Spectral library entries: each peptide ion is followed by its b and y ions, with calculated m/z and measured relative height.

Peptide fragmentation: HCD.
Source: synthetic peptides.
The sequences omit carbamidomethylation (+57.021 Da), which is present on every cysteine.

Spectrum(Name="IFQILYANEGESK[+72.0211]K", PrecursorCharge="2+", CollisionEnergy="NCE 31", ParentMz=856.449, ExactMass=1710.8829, mz=[147.113, 261.160, 347.229, 389.218, 432.209, 434.261, 502.302, 549.259, 563.304, 620.325, 662.343, 726.372, 749.368, 778.450, 799.907, 863.411, 934.448, 1092.572, 1097.511, 1210.595, 1323.679, 1451.738], abundance=[18, 27, 17, 100, 2, 16, 23, 1, 6, 21, 5, 2, 17, 2, 2, 33, 33, 2, 56, 34, 13, 8], annotation=["y1", "b2", "y2", "b3", "y7(2+)", "y3", "b4", "y9(2+)", "y4", "y5", "y11(2+)", "y12(2+)", "y6", "b6", "y13(2+)", "y7", "y8", "b9", "y9", "y10", "y11", "y12"])

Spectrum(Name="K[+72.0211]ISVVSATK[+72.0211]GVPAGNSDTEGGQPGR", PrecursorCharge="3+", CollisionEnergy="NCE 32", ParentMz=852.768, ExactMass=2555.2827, mz=[175.119, 201.123, 229.130, 232.140, 300.192, 314.207, 329.193, 401.239, 429.750, 457.252, 500.308, 514.273, 558.319, 571.295, 587.758, 599.376, 623.276, 671.803, 686.408, 700.337, 721.337, 757.445, 777.430, 801.385, 858.493, 916.412, 1003.444, 1078.533, 1115.631, 1117.487, 1174.508, 1214.699, 1245.545, 1342.598, 1498.688], abundance=[18, 9, 3, 3, 19, 13, 55, 13, 3, 1, 8, 6, 11, 23, 3, 17, 3, 70, 1, 13, 6, 6, 2, 20, 11, 8, 16, 1, 10, 3, 24, 3, 6, 100, 5], annotation=["y1", "b3(2+)", "y4(2+)", "y2", "b5(2+)", "b2", "y3", "b3", "b8(2+)", "y4", "b4", "y5", "b10(2+)", "y6", "y12(2+)", "b5", "y13(2+)", "y14(2+)", "b6", "y7", "y15(2+)", "b7", "b15(2+)", "y8", "b8", "y9", "y10", "y22(2+)", "b10", "y11", "y12", "b11", "y13", "y14", "y16"])

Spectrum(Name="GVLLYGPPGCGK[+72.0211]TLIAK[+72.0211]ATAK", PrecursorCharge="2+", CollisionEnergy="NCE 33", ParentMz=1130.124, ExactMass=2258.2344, mz=[147.113, 157.097, 218.150, 270.181, 319.198, 383.265, 390.235, 661.388, 774.472, 857.464, 988.604, 1052.080, 1876.984], abundance=[22, 18, 20, 100, 30, 17, 23, 39, 11, 43, 13, 59, 18], annotation=["y1", "b2", "y2", "b3", "y3", "b4", "y4", "y6", "y7", "y16(2+)", "y9", "y19(2+)", "y17"])

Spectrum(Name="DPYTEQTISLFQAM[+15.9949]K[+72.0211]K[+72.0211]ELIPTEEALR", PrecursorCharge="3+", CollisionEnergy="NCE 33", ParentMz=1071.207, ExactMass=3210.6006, mz=[175.119, 288.203, 359.240, 477.198, 488.283, 734.299, 815.426, 928.510, 1041.594, 1170.636, 1370.753, 1570.869], abundance=[26, 8, 6, 5, 7, 9, 100, 31, 6, 18, 10, 7], annotation=["y1", "y2", "y3", "b4", "y4", "b6", "y7", "y8", "y9", "y10", "y11", "y12"])

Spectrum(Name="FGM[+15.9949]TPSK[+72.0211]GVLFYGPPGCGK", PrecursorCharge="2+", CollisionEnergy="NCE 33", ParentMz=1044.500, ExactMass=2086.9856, mz=[147.113, 204.134, 205.097, 352.133, 421.186, 453.180, 672.313, 1106.555, 1251.619], abundance=[3, 5, 7, 16, 8, 7, 100, 4, 8], annotation=["y1", "y2", "b2", "b3", "y4", "b4", "y7", "b10", "y12"])

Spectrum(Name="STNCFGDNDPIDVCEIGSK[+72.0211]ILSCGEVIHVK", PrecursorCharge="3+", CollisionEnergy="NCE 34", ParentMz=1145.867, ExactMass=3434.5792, mz=[147.113, 189.087, 246.181, 303.130, 383.240, 496.324, 595.393, 781.457, 1270.640, 1598.857], abundance=[53, 11, 14, 26, 100, 40, 28, 21, 20, 33], annotation=["y1", "b2", "y2", "b3", "y3", "y4", "y5", "y7", "y22(2+)", "y14"])

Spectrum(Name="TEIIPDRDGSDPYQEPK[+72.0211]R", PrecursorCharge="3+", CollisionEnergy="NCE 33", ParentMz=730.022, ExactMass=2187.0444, mz=[175.119, 231.098, 344.182, 472.288, 495.256, 601.330, 729.389, 760.360, 866.400, 892.452, 922.942, 979.484, 989.505, 1199.554], abundance=[16, 84, 34, 23, 7, 7, 16, 9, 100, 7, 25, 33, 58, 14], annotation=["y1", "b2", "b3", "y3", "y7(2+)", "y4", "y5", "y12(2+)", "y14(2+)", "y6", "y15(2+)", "y16(2+)", "y7", "b11"])

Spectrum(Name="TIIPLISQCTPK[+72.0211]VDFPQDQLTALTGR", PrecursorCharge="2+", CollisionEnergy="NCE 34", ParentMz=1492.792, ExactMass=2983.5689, mz=[175.119, 215.139, 232.140, 328.223, 333.188, 425.276, 446.272, 517.309, 538.360, 618.357, 651.444, 731.441, 859.500, 929.489, 974.527, 1102.585, 1184.117, 1199.638, 1346.706, 1377.225, 1461.733, 1560.802, 1857.970, 1959.018], abundance=[13, 47, 23, 19, 36, 29, 22, 25, 21, 30, 10, 10, 43, 7, 14, 6, 4, 100, 71, 13, 54, 18, 47, 8], annotation=["y1", "b2", "y2", "b3", "y3", "b4", "y4", "y5", "b5", "y6", "b6", "y7", "y8", "y16(2+)", "y9", "y10", "b20(2+)", "y11", "y12", "b24(2+)", "y13", "y14", "y16", "y17"])

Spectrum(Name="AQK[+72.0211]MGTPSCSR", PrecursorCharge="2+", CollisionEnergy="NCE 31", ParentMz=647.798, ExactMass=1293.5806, mz=[175.119, 200.103, 400.219, 509.214, 531.260, 588.281, 764.336, 786.381, 895.376, 1033.444], abundance=[19, 45, 100, 1, 4, 5, 22, 1, 1, 1], annotation=["y1", "b2", "b3", "y4", "b4", "b5", "y7", "b7", "y8", "b9"])

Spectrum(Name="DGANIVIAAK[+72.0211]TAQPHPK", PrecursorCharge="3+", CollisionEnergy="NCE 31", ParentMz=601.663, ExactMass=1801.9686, mz=[147.113, 173.056, 191.116, 239.642, 244.093, 244.166, 303.672, 358.136, 381.224, 389.714, 471.220, 478.277, 489.772, 525.291, 560.809, 570.288, 606.336, 617.351, 666.885, 677.373, 683.372, 723.427, 754.409, 778.421, 825.446, 978.537, 1049.574, 1120.611, 1233.695, 1332.763, 1445.848], abundance=[13, 100, 3, 2, 46, 62, 1, 44, 14, 1, 22, 58, 18, 25, 21, 5, 6, 20, 21, 42, 4, 2, 2, 65, 3, 30, 28, 47, 23, 3, 1], annotation=["y1", "b2", "y3(2+)", "y4(2+)", "b3", "y2", "y5(2+)", "b4", "y3", "y7(2+)", "b5", "y4", "y8(2+)", "y9(2+)", "y10(2+)", "b6", "y5", "y11(2+)", "y12(2+)", "y6", "b7", "y13(2+)", "b8", "y7", "b9", "y8", "y9", "y10", "y11", "y12", "y13"])

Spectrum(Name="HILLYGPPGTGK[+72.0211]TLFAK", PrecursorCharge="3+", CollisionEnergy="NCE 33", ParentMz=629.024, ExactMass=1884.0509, mz=[147.113, 218.150, 251.150, 320.694, 349.205, 364.234, 365.218, 477.318, 546.308, 579.350, 594.835, 640.382, 697.403, 779.466, 836.488, 937.535, 994.557, 1091.609], abundance=[14, 9, 26, 3, 3, 21, 8, 34, 11, 13, 23, 9, 100, 3, 16, 12, 16, 72], annotation=["y1", "y2", "b2", "b5(2+)", "b6(2+)", "b3", "y3", "b4", "y10(2+)", "y5", "y11(2+)", "b5", "b6", "y6", "y7", "y8", "y9", "y10"])